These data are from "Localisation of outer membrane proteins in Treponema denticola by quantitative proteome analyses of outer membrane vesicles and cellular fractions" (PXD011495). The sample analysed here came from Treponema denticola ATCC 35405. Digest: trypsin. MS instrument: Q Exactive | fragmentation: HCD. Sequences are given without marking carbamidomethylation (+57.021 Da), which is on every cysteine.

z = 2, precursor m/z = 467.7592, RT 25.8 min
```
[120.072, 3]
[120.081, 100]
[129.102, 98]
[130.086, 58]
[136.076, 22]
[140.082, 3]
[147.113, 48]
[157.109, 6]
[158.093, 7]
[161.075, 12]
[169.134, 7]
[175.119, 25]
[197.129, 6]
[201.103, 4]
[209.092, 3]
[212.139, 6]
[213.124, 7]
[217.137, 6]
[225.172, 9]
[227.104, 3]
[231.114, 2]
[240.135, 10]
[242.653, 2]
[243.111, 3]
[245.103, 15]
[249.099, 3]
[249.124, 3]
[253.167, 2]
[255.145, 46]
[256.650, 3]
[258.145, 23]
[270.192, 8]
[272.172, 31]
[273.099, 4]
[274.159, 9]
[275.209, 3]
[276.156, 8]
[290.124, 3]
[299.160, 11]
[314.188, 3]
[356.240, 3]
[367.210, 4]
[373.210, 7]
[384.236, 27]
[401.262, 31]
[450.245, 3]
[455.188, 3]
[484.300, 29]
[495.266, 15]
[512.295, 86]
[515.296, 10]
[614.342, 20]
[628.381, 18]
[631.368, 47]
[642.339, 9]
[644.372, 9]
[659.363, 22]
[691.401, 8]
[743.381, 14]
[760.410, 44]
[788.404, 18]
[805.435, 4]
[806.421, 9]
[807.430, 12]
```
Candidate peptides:
#1 RLNQFEK | 0.99
Modifications: none | Chemical formula: C41H67N13O12 | Calculated monoisotopic mass: 933.5032 Da | Share of listed intensity explained: 61% | Cleavages seen: 5 of 6 | Protein: DNA repair protein RecN (recN, Q73N55) | Species: Treponema denticola | Measured neutral mass: 933.504 Da | Order not fixed by the main ion series: R1-L2
Explained peaks: imm. F = 120.081 | y1-H2O = 129.102 | b4 = 512.295 | y1-NH3 = 130.086 | y1 = 147.113 | a5 = 631.368 | a6 = 760.410 | a4 = 484.300 | b3 = 384.236 | y2-H2O = 258.145 | b5 = 659.363 | b6 = 788.404 | b4-NH3 = 495.266 | b5-NH3 = 642.339 | y2 = 276.156 | b2 = 270.192 | b3-NH3 = 367.210 | internal-NQ = 243.111 | a3 = 356.240 | b4^2+ = 256.650 | b2-NH3 = 253.167